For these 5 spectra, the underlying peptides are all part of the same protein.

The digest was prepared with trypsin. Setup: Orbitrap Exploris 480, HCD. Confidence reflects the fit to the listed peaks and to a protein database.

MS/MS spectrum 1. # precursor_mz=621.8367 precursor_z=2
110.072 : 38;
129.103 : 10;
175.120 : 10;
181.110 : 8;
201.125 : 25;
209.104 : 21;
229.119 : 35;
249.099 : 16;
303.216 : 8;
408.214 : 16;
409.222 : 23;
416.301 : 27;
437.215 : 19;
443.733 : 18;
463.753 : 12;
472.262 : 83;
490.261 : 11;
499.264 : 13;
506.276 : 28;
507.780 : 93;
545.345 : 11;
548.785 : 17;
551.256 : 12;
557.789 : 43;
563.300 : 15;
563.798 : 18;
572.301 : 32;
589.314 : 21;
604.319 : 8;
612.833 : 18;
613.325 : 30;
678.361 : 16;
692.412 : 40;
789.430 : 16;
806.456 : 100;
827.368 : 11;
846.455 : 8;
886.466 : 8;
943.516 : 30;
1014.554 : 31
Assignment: VEAHNFEIRK - 99%
Labelled peaks:
110.072 : 38 H immonium;
129.103 : 10 y1-H2O;
175.120 : 10 ?;
181.110 : 8 int AH-CO;
201.125 : 25 a2;
209.104 : 21 int AH;
229.119 : 35 b2;
249.099 : 16 ?;
303.216 : 8 y2;
408.214 : 16 ?;
409.222 : 23 a4;
416.301 : 27 y3;
437.215 : 19 b4;
443.733 : 18 ?;
463.753 : 12 y7-NH3++;
472.262 : 83 y7++;
490.261 : 11 ?;
499.264 : 13 y8-NH3++;
506.276 : 28 ?;
507.780 : 93 y8++;
545.345 : 11 y4;
548.785 : 17 b9++;
551.256 : 12 b5;
557.789 : 43 ?;
563.300 : 15 y9-H2O++;
563.798 : 18 y9-H2O++ iso1;
572.301 : 32 y9++;
589.314 : 21 ?;
604.319 : 8 ?;
612.833 : 18 parent-H2O++;
613.325 : 30 parent-NH3++;
678.361 : 16 ?;
692.412 : 40 y5;
789.430 : 16 y6-NH3;
806.456 : 100 y6;
827.368 : 11 b7;
846.455 : 8 ?;
886.466 : 8 ?;
943.516 : 30 y7;
1014.554 : 31 y8

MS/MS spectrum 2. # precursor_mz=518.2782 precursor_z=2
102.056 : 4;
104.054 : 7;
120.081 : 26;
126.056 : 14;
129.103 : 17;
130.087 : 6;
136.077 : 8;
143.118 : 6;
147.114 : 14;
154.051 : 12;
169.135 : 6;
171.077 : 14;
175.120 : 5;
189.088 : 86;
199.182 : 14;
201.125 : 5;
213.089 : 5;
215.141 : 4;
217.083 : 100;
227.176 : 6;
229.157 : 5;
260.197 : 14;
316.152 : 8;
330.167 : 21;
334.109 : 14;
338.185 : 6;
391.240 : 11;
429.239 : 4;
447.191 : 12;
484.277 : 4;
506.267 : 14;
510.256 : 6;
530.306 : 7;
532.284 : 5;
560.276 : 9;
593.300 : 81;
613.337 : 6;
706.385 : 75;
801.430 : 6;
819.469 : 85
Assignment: SELLSDMLK - 99%
Labelled peaks:
102.056 : 4 E immonium;
104.054 : 7 M immonium;
120.081 : 26 ?;
126.056 : 14 ?;
129.103 : 17 y1-H2O;
130.087 : 6 y1-NH3;
136.077 : 8 ?;
143.118 : 6 ?;
147.114 : 14 y1;
154.051 : 12 ?;
169.135 : 6 ?;
171.077 : 14 ?;
175.120 : 5 ?;
189.088 : 86 a2;
199.182 : 14 int LL-CO;
201.125 : 5 int LS;
213.089 : 5 ?;
215.141 : 4 ?;
217.083 : 100 b2;
227.176 : 6 int LL;
229.157 : 5 ?;
260.197 : 14 y2;
316.152 : 8 int LSD;
330.167 : 21 b3;
334.109 : 14 int SDM;
338.185 : 6 ?;
391.240 : 11 y3;
429.239 : 4 int LLSD;
447.191 : 12 int LSDM;
484.277 : 4 ?;
506.267 : 14 y4;
510.256 : 6 ?;
530.306 : 7 ?;
532.284 : 5 ?;
560.276 : 9 ?;
593.300 : 81 y5;
613.337 : 6 ?;
706.385 : 75 y6;
801.430 : 6 ?;
819.469 : 85 y7

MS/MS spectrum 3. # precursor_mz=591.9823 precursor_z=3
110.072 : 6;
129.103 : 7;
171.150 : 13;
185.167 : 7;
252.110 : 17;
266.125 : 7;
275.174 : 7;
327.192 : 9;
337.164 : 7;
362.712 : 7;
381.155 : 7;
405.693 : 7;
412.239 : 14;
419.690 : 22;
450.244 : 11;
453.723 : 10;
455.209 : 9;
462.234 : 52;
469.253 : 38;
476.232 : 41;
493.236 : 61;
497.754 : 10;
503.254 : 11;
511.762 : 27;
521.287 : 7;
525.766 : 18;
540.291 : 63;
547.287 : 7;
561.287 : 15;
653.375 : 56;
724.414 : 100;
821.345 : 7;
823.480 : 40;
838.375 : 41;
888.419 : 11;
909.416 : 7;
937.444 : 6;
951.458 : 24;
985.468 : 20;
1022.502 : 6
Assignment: NHEKEAEIVALAGHAGK - 99%
Labelled peaks:
110.072 : 6 H immonium;
129.103 : 7 y1-H2O;
171.150 : 13 ?;
185.167 : 7 ?;
252.110 : 17 b2;
266.125 : 7 int AGH;
275.174 : 7 y3;
327.192 : 9 y7++;
337.164 : 7 int AGHA;
362.712 : 7 y8++;
381.155 : 7 b3;
405.693 : 7 ?;
412.239 : 14 ?;
419.690 : 22 b7++;
450.244 : 11 ?;
453.723 : 10 ?;
455.209 : 9 ?;
462.234 : 52 ?;
469.253 : 38 y5;
476.232 : 41 b8++;
493.236 : 61 ?;
497.754 : 10 ?;
503.254 : 11 ?;
511.762 : 27 ?;
521.287 : 7 ?;
525.766 : 18 b9++;
540.291 : 63 y6;
547.287 : 7 ?;
561.287 : 15 b10++;
653.375 : 56 y7;
724.414 : 100 y8;
821.345 : 7 b7-NH3;
823.480 : 40 y9;
838.375 : 41 b7;
888.419 : 11 ?;
909.416 : 7 ?;
937.444 : 6 ?;
951.458 : 24 b8;
985.468 : 20 ?;
1022.502 : 6 ?

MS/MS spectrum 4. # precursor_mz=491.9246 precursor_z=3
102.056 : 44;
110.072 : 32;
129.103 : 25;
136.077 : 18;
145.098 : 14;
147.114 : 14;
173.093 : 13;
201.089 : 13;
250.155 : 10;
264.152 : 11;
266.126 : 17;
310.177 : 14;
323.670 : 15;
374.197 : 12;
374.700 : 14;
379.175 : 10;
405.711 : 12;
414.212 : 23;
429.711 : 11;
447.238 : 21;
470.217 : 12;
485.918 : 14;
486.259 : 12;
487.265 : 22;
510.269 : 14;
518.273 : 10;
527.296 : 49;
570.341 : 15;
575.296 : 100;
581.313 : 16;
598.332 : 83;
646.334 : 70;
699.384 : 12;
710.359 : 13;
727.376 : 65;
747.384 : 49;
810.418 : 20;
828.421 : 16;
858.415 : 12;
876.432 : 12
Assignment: QRELAETAGAHYK - 99%
Labelled peaks:
102.056 : 44 E immonium;
110.072 : 32 H immonium;
129.103 : 25 y1-H2O;
136.077 : 18 Y immonium;
145.098 : 14 int TA-CO;
147.114 : 14 y1;
173.093 : 13 int TA;
201.089 : 13 int AE;
250.155 : 10 ?;
264.152 : 11 b4++;
266.126 : 17 int GAH;
310.177 : 14 y2;
323.670 : 15 y6++;
374.197 : 12 y7++;
374.700 : 14 ?;
379.175 : 10 ?;
405.711 : 12 b7-H2O++;
414.212 : 23 b3;
429.711 : 11 y8-H2O++;
447.238 : 21 y3;
470.217 : 12 ?;
485.918 : 14 parent-H2O+++;
486.259 : 12 ?;
487.265 : 22 ?;
510.269 : 14 b4-NH3;
518.273 : 10 y4;
527.296 : 49 b4;
570.341 : 15 a5;
575.296 : 100 y5;
581.313 : 16 b5-NH3;
598.332 : 83 b5;
646.334 : 70 y6;
699.384 : 12 a6;
710.359 : 13 b6-NH3;
727.376 : 65 b6;
747.384 : 49 y7;
810.418 : 20 b7-H2O;
828.421 : 16 b7;
858.415 : 12 y8-H2O;
876.432 : 12 y8

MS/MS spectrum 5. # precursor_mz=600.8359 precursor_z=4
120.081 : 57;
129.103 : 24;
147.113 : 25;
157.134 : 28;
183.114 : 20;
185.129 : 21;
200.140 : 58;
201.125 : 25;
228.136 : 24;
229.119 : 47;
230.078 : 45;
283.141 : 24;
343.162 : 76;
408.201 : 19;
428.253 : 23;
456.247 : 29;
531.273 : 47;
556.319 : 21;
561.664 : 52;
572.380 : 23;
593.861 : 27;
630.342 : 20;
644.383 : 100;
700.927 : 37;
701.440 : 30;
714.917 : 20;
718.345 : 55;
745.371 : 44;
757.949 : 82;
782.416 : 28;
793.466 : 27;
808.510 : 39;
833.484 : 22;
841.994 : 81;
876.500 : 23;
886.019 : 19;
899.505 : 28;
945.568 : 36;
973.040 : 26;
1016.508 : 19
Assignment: IDNLFDPANITLQHHVLQALK - 99%
Labelled peaks:
120.081 : 57 F immonium;
129.103 : 24 y1-H2O;
147.113 : 25 y1;
157.134 : 28 int AL-CO;
183.114 : 20 ?;
185.129 : 21 int AL;
200.140 : 58 int NL-CO;
201.125 : 25 a2;
228.136 : 24 int NL;
229.119 : 47 b2;
230.078 : 45 int DN;
283.141 : 24 int PAN;
343.162 : 76 b3;
408.201 : 19 ?;
428.253 : 23 a4;
456.247 : 29 b4;
531.273 : 47 ?;
556.319 : 21 ?;
561.664 : 52 y15+++;
572.380 : 23 y5;
593.861 : 27 y10++;
630.342 : 20 ?;
644.383 : 100 y11++;
700.927 : 37 y12++;
701.440 : 30 ?;
714.917 : 20 ?;
718.345 : 55 b6;
745.371 : 44 ?;
757.949 : 82 y13++;
782.416 : 28 ?;
793.466 : 27 y14++;
808.510 : 39 y7;
833.484 : 22 y15-NH3++;
841.994 : 81 y15++;
876.500 : 23 ?;
886.019 : 19 ?;
899.505 : 28 y16++;
945.568 : 36 y8;
973.040 : 26 y17++;
1016.508 : 19 ?

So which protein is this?
Protein translocase subunit SecA (secA, A0A4P6HRF0, Solidesulfovibrio carbinolicus).

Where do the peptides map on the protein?
IDNLFDPANITLQHHVLQALK (277-297), SELLSDMLK (444-452), NHEKEAEIVALAGHAGK (465-481), VEAHNFEIRK (587-596), QRELAETAGAHYK (692-704).

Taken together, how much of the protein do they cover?
70 of its 838 residues (8%).